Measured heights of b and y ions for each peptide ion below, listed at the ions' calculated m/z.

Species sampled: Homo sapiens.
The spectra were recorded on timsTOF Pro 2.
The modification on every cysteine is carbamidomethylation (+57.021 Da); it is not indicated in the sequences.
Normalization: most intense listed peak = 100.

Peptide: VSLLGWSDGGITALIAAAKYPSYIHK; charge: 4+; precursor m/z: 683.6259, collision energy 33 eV
284.172 (52.6) y(2)
300.192 (58.8) b(3)
372.706 (67.0) y(6)^2+
413.276 (27.8) b(4)
470.297 (38.3) b(5)
518.285 (10.5) y(8)^2+
560.319 (35.4) y(4)
589.322 (56.4) y(10)^2+
624.840 (100.0) y(11)^2+
647.351 (45.9) y(5)
656.377 (44.5) b(6)
681.382 (55.5) y(12)^2+
737.924 (39.7) y(13)^2+
744.404 (55.0) y(6)
773.443 (53.6) y(14)^2+
823.967 (66.5) y(15)^2+
880.509 (46.9) y(16)^2+
907.467 (34.0) y(7)
909.020 (75.1) y(17)^2+
937.530 (29.2) y(18)^2+
972.479 (50.7) b(10)
995.044 (51.2) y(19)^2+
1035.562 (41.1) y(8)
1038.560 (48.3) y(20)^2+
1085.563 (17.7) b(11)
1086.589 (33.5) b(22)^2+
1106.599 (43.5) y(9)
1177.636 (41.6) y(10)
1248.674 (29.7) y(11)
1257.647 (55.5) b(13)
1483.816 (10.0) b(15)

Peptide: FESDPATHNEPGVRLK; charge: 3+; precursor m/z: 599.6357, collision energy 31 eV
277.118 (65.1) b(2)
335.224 (69.8) y(6)^2+
364.150 (72.5) b(3)
416.298 (57.1) y(3)
456.767 (10.6) y(8)^2+
479.177 (80.4) b(4)
515.366 (56.6) y(4)
525.296 (48.1) y(9)^2+
564.733 (64.0) b(10)^2+
572.388 (42.3) y(5)
575.820 (12.2) y(10)^2+
659.865 (65.6) y(12)^2+
669.441 (66.1) y(6)
717.378 (6.3) y(13)^2+
760.894 (100.0) y(14)^2+
798.483 (25.4) y(7)
825.416 (54.5) y(15)^2+
885.374 (31.7) b(8)
912.526 (60.3) y(8)
999.417 (24.3) b(9)
1049.585 (24.9) y(9)
1128.459 (20.6) b(10)

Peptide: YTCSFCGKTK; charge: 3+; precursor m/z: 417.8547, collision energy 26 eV
265.118 (57.4) b(2)
376.255 (78.4) y(3)
433.277 (64.8) y(4)
494.223 (100.0) y(8)^2+
512.181 (48.8) b(4)
544.747 (74.7) y(9)^2+
593.308 (58.0) y(5)
740.376 (46.9) y(6)
827.408 (62.4) y(7)
987.439 (51.9) y(8)

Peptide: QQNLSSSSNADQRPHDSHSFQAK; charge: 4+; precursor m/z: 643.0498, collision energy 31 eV
402.704 (74.8) y(7)^2+
460.217 (75.2) y(8)^2+
571.283 (43.1) b(5)
580.309 (35.8) y(5)
717.368 (26.6) y(6)
719.353 (4.6) y(12)^2+
776.866 (41.7) y(13)^2+
869.406 (39.9) y(15)^2+
912.922 (100.0) y(16)^2+
919.427 (24.3) y(8)
956.438 (42.2) y(17)^2+
999.954 (50.4) y(18)^2+
1132.487 (30.7) b(11)

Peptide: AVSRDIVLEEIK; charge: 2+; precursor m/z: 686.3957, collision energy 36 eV
529.273 (51.8) b(5)
741.425 (52.6) b(7)
843.519 (53.5) y(7)
854.509 (8.8) b(8)
958.546 (45.6) y(8)
983.552 (99.1) b(9)
1112.595 (100.0) b(10)
1225.679 (51.8) b(11)

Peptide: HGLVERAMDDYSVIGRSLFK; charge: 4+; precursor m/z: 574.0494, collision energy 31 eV
308.172 (38.9) b(3)
407.240 (24.5) b(4)
410.756 (69.2) y(7)^2+
460.290 (41.2) y(8)^2+
494.297 (32.7) y(4)
505.248 (59.5) b(9)^2+
562.761 (40.8) b(10)^2+
585.338 (34.3) y(10)^2+
644.293 (51.8) b(11)^2+
687.809 (100.0) b(12)^2+
692.384 (37.0) b(6)
700.364 (45.5) y(12)^2+
707.420 (56.1) y(6)
737.343 (31.5) b(13)^2+
765.885 (42.0) y(13)^2+
820.504 (71.6) y(7)
879.454 (14.0) y(15)^2+
919.572 (17.5) y(8)
1000.505 (45.1) b(18)^2+
1006.604 (19.5) y(9)
1169.668 (13.6) y(10)

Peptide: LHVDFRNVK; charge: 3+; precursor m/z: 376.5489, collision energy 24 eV
389.714 (100.0) y(6)^2+
465.246 (68.5) b(4)
507.778 (84.6) y(8)^2+
516.325 (40.0) y(4)
663.394 (81.5) y(5)
768.415 (36.2) b(6)
778.421 (40.0) y(6)
877.489 (39.2) y(7)
882.458 (26.1) b(7)

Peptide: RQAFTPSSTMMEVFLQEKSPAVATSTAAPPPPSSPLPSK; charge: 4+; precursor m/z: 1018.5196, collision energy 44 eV
331.198 (50.8) y(3)
455.256 (100.0) y(9)^2+
503.782 (85.7) y(10)^2+
552.308 (75.1) y(11)^2+
684.308 (14.8) b(12)^2+
733.842 (78.9) b(13)^2+
863.918 (53.4) b(15)^2+
875.437 (45.0) b(8)
909.504 (46.0) y(9)
976.485 (42.3) b(9)
1006.557 (54.5) y(10)
1100.032 (31.7) b(19)^2+
1103.609 (39.7) y(11)
1174.647 (38.6) y(12)
1184.077 (45.5) b(21)^2+
1233.611 (42.8) b(22)^2+
1245.684 (4.8) y(13)
1269.130 (40.2) b(23)^2+
1319.654 (33.9) b(24)^2+
1466.677 (5.8) b(13)
1484.731 (78.9) b(28)^2+

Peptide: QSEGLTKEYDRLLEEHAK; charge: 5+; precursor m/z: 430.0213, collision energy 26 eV
218.150 (63.1) y(2)
355.209 (90.1) y(3)
515.246 (100.0) b(5)
613.294 (50.0) y(5)
616.294 (63.1) b(6)
637.330 (73.0) y(10)^2+
765.899 (65.8) y(12)^2+
896.442 (60.5) b(15)^2+